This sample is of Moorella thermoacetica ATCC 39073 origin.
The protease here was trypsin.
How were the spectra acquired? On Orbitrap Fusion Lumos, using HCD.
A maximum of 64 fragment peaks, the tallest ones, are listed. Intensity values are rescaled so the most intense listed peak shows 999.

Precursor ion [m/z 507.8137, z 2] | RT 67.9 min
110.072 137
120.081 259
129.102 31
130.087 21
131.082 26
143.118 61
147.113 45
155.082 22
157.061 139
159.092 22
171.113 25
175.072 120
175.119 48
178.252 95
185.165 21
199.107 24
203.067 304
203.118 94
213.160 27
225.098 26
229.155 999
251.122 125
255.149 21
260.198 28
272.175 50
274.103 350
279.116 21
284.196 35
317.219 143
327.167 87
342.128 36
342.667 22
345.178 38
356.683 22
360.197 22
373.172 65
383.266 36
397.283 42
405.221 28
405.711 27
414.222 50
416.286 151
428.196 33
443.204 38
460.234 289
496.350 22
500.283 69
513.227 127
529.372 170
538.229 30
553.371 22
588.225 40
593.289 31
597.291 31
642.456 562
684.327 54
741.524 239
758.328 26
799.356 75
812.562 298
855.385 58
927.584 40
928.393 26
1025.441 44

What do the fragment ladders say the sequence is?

From precursor m/z 507.8137 and charge 2+, the neutral mass comes to 1013.613 Da.

y ions read from the C-terminal end; the starting point is water plus a proton (19.018):
y1 147.113: +128.095 = K
y2 260.198: +113.085 = L/I
y3 317.219: +57.021 = G
y4 416.286: +99.067 = V
y5 529.372: +113.086 = L/I
y6 642.456: +113.084 = L/I
y7 741.524: +99.068 = V
y8 812.562: +71.038 = A
y9 927.584: +115.022 = D
Step from the final y ion to the whole peptide (MH+): 87.04 = S

Stepping through the b ions from the N-terminus, beginning from a proton (1.007):
b2 203.067: +202.060 = a gap that could be A + M, or D + S
b3 274.103: +71.036 = A
b4 373.172: +99.069 = V

Answer: the peptide is SDAVLLVGLK, with calculated mass 1013.612 Da. The mass differences alone cannot distinguish L from I.

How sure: very strong, 99%
Ion assignments:
m/z 147.113: y1 +K
m/z 260.198: y2 +L
m/z 317.219: y3 +G
m/z 416.286: y4 +V
m/z 529.372: y5 +L
m/z 642.456: y6 +L
m/z 741.524: y7 +V
m/z 812.562: y8 +A
m/z 927.584: y9 +D
m/z 203.067: b2 +SD
m/z 274.103: b3 +A
m/z 373.172: b4 +V
m/z 129.102: y1-H2O
m/z 130.087: y1-NH3
m/z 175.072: a2
m/z 345.178: a4
m/z 143.118: internal AV-CO
m/z 171.113: internal AV
m/z 185.165: internal VL-CO
m/z 213.160: internal VL
m/z 284.196: internal AVL
m/z 383.266: internal LLVG
m/z 397.283: internal AVLL
Looks chimeric with: FPGLHGMFDPEDSHPGMR (4+), giving y1 175.119, y4 460.234, y5 597.291, y6 684.327, y7 799.356, y8 928.393, y9 1025.441